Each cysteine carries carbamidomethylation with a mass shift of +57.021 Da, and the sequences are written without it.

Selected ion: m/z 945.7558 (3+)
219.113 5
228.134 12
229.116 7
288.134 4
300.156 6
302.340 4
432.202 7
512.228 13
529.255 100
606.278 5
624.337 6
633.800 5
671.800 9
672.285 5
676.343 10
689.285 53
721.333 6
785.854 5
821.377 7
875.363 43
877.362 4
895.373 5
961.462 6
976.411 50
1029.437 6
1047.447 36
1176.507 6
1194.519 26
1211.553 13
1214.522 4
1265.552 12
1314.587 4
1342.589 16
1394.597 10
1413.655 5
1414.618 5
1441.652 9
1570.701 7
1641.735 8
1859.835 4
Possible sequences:
1. VQEYRPGMSYMVEAFATWCPPCR - very high
Modifications: only the fixed ones; Mass error: +0.7 ppm; Bonds covered: 14 of 22; Neutral mass: 2834.246 Da
Marked peaks: 219.113 int(AF), 228.134 b(2), 229.116 int(VE), 288.134 int(TW), 300.156 int(VEA), 432.202 y(3), 512.228 y(4)-17, 529.255 y(4), 606.278 b(10)^2+, 671.800 b(11)^2+, 676.343 b(5), 689.285 y(5), 721.333 b(12)^2+, 785.854 b(13)^2+, 821.377 b(14)^2+, 875.363 y(6), 961.462 b(8), 976.411 y(7), 1029.437 y(8)-18, 1047.447 y(8), 1176.507 y(9)-18, 1194.519 y(9), 1211.553 b(10), 1265.552 y(10), 1314.587 a(11), 1342.589 b(11), 1394.597 y(11), 1413.655 a(12), 1441.652 b(12), 1570.701 b(13), 1641.735 b(14), 1859.835 b(16)

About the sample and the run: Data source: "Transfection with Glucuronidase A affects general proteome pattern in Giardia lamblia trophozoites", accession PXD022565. The sample was prepared from Giardia duodenalis assemblage B. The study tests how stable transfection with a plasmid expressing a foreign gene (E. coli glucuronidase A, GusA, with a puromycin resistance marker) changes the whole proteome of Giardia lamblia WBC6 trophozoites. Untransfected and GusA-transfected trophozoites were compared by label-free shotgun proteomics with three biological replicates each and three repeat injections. The digestion used trypsin. Measured on Q Exactive HF (HCD).